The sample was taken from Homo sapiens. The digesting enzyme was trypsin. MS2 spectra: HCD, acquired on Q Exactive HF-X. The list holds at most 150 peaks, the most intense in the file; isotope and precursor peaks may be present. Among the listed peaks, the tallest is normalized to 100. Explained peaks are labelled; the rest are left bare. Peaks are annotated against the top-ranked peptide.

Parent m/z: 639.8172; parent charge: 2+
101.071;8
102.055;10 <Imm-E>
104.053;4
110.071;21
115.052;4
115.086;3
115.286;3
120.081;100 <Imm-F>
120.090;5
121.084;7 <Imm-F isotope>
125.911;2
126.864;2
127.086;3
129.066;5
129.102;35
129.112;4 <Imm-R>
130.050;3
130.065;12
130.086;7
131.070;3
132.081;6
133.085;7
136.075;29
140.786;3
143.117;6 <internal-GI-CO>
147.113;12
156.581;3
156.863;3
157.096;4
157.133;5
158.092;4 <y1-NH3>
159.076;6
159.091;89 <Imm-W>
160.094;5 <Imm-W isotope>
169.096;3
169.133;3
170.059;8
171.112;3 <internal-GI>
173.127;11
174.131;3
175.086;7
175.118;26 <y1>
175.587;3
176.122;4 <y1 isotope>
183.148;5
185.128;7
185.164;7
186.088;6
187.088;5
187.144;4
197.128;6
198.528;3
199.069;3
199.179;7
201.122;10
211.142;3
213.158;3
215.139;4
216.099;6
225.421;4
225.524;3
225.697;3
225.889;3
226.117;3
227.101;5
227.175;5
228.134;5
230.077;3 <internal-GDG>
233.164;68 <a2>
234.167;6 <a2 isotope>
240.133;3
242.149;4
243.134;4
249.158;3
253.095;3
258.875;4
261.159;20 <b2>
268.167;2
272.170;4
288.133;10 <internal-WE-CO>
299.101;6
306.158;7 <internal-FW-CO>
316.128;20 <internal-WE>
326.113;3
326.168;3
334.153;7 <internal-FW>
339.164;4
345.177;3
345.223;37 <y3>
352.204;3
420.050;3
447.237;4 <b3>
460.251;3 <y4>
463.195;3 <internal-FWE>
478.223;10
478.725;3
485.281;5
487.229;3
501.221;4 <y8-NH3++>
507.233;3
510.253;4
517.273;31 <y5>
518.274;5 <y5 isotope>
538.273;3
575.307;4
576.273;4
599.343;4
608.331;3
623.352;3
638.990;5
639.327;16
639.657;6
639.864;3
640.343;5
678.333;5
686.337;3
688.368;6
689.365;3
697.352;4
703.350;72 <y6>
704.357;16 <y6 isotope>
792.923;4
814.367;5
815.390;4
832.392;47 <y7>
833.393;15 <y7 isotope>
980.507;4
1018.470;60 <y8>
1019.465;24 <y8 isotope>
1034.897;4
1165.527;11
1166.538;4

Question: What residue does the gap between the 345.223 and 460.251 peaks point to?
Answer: Gap 115.028: aspartate (D), residue mass 115.027.

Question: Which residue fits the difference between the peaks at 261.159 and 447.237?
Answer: The two peaks differ by 186.078; this matches tryptophan (W), residue mass 186.079.

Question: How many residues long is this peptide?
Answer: It has 10 residues.

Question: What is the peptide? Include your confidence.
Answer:
1. LFWEWGDGIR (99%)

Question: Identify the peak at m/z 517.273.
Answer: m/z 517.273 is y5: the last 5 residues (GDGIR), charge 1+.

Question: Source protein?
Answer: Cap-specific mRNA (nucleoside-2'-O-)-methyltransferase 1 (CMTR1, Q8N1G2), residues 799 to 808.

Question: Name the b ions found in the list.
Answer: b2 and b3.

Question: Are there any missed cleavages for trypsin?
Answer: The peptide contains none.